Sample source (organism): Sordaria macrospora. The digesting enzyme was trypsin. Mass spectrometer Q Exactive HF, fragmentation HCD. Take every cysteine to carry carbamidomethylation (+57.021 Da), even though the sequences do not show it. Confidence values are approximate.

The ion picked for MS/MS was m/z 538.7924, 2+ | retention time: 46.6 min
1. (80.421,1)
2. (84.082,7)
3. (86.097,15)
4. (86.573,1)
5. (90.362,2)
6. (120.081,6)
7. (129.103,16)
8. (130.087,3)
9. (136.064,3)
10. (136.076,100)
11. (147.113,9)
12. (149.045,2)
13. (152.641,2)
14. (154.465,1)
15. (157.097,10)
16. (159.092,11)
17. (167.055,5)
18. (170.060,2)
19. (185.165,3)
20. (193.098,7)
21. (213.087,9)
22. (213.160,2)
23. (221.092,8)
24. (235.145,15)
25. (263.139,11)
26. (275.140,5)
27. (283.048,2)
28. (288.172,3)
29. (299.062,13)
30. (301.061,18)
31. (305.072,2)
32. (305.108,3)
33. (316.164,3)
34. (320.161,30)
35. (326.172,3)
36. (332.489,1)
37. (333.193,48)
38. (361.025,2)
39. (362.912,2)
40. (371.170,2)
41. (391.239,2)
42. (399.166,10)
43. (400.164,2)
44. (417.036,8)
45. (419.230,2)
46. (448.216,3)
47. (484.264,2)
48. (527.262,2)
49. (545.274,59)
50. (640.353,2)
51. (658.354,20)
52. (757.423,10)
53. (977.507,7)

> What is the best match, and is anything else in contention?
VGYVLPDWK
Reliability: high, 99%

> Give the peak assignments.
{"Imm-K-NH3": 84.08, "Imm-L/I": 86.10, "a2": 129.10, "y1-NH3": 130.09, "Imm-Y": 136.08, "y1": 147.11, "b2": 157.10, "Imm-W": 159.09, "internal VL-CO": 185.17, "internal GY-CO": 193.10, "internal PD": 213.09, "internal VL": 213.16, "internal GY": 221.09, "internal YV-CO": 235.15, "internal YV": 263.14, "y2-NH3": 316.16, "b3": 320.16, "internal LPD": 326.17, "y2": 333.19, "internal PDW": 399.17, "b4": 419.23, "y3": 448.22, "y4-H2O": 527.26, "y4": 545.27, "y5-H2O": 640.35, "y5": 658.35, "y6": 757.42, "y8": 977.51}

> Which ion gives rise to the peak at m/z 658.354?
m/z 658.354 represents y5, namely the last 5 residues (LPDWK), charge 1+.

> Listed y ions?
y1, y2, y3, y4, y5, y6 and y8.

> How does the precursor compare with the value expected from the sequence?
Theoretical m/z = 538.7924, thus error = 0.0 ppm.